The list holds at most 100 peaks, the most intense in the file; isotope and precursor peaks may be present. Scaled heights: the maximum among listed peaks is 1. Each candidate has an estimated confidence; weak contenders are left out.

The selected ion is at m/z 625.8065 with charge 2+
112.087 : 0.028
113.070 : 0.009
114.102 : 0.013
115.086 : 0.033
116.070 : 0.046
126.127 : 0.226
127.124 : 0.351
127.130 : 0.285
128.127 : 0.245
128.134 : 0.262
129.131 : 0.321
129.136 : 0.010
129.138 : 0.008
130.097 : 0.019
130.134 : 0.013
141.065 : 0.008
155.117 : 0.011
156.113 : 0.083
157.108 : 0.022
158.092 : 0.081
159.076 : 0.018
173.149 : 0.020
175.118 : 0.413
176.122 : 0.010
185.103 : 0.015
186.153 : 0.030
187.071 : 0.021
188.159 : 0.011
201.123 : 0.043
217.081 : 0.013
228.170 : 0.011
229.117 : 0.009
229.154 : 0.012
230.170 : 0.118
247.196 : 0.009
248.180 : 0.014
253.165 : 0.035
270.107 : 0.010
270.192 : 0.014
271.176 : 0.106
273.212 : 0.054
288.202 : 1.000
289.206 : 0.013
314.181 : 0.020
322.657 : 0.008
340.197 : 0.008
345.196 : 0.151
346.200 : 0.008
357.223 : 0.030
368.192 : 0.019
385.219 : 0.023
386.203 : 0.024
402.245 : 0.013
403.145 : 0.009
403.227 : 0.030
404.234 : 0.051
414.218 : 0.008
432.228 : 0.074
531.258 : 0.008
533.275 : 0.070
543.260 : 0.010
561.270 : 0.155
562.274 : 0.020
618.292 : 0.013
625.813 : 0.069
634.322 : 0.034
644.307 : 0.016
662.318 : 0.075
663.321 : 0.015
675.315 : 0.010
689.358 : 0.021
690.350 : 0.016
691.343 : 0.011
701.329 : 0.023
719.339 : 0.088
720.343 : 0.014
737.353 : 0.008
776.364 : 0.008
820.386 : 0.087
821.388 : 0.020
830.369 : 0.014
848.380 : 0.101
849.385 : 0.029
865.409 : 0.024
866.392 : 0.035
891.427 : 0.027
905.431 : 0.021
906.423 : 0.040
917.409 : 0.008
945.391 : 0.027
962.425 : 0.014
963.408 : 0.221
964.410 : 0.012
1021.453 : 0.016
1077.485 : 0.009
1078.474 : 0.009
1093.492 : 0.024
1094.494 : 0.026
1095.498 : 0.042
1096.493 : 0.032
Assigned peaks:
m/z 175.118: y1 +R
m/z 288.202: y2 +I
m/z 403.227: y3 +N(+0.98)
m/z 345.196: b1 +(+229.16)-D
m/z 432.228: b2 +S
m/z 561.270: b3 +E
m/z 662.318: b4 +T
m/z 719.339: b5 +G
m/z 848.380: b6 +E
m/z 963.408: b7 +N(+0.98)
m/z 157.108: y1-H2O
m/z 158.092: y1-NH3
m/z 270.192: y2-H2O
m/z 271.176: y2-NH3
m/z 385.219: y3-H2O
m/z 386.203: y3-NH3
m/z 414.218: b2-H2O
m/z 543.260: b3-H2O
m/z 644.307: b4-H2O
m/z 701.329: b5-H2O
m/z 830.369: b6-H2O
m/z 945.391: b7-H2O
m/z 404.234: a2
m/z 533.275: a3
m/z 634.322: a4
m/z 691.343: a5
m/z 820.386: a6
m/z 141.065: TG-H2O internal
m/z 159.076: TG internal
m/z 187.071: GE internal
m/z 201.123: N(+0.98)I-CO internal
m/z 217.081: SE internal
m/z 229.117: N(+0.98)I internal
m/z 403.145: TGEN(+0.98) internal
m/z 112.087: imm. R-NH3
m/z 230.170: intact tag
m/z 126.127: reporter ion
m/z 127.124: reporter ion
m/z 127.130: reporter ion
m/z 128.127: reporter ion
m/z 128.134: reporter ion
m/z 129.131: reporter ion
m/z 129.136: reporter ion
m/z 129.138: reporter ion
m/z 130.134: reporter ion
m/z 176.122: y1 13C
m/z 289.206: y2 13C
m/z 346.200: b1 13C
m/z 562.274: b3 13C
m/z 663.321: b4 13C
m/z 720.343: b5 13C
m/z 821.388: a6 13C
m/z 849.385: b6 13C
m/z 964.410: b7 13C
Candidate sequences: {"(+229.16)-DSETGEN(+0.98)IR": "firm, 99%"}
Theoretical neutral mass: 1249.5989 Da | Mass error: -0.4 ppm | Explained intensity: 83% | Bond coverage: 8 of 8 | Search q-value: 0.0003 | Protein match: Stress-70 protein, mitochondrial (HSPA9, P38646) | Position in protein: 626-634 | Measured neutral mass: 1249.598 Da

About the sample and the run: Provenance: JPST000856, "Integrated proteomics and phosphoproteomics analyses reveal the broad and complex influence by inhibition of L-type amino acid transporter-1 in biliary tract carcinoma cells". Biological source: Homo sapiens. Cells treated with JPH203 for 1 day; proteins digested, TMT-labelled, phosphopeptides enriched by immobilized metal affinity chromatography (IMAC) or whole proteome analysed; fractionated; LC-MS/MS on Q Exactive with MS2-based TMT quantitation. Sample details: strain: KKU-055; material: biliary tract cancer cells; extract: whole proteome. Cleavage enzyme: trypsin. The spectra were recorded on Q Exactive.